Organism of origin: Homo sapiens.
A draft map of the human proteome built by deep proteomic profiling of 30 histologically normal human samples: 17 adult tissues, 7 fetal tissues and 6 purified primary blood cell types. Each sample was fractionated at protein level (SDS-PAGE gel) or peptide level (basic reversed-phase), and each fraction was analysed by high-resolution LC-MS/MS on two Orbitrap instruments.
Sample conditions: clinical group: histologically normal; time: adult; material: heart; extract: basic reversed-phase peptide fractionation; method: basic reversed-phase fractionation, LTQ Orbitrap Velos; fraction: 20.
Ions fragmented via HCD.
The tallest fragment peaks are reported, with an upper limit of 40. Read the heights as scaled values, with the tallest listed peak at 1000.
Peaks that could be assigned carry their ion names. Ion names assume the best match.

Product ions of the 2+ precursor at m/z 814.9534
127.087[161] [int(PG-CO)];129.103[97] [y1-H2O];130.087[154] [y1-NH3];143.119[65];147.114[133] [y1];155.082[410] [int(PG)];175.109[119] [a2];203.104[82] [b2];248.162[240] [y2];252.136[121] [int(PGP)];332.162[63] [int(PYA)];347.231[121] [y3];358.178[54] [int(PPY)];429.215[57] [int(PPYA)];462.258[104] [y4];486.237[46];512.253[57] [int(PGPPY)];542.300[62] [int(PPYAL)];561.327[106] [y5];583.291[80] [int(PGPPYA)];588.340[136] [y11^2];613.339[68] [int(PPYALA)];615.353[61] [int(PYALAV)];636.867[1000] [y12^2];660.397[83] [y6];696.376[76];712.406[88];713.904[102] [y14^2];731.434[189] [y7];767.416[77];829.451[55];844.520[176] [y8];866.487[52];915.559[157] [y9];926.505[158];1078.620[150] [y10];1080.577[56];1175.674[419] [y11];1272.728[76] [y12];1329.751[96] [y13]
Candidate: TTPGPPYALAVVDVTK [secure]
Theoretical neutral mass: 1627.8821 Da
Mass error: +6.2 ppm
Bond coverage: 14 of 15
Source protein: Titin (TTN, Q8WZ42)
Organism: Homo sapiens
Measured neutral mass: 1627.892 Da
Stretches of unproven order: none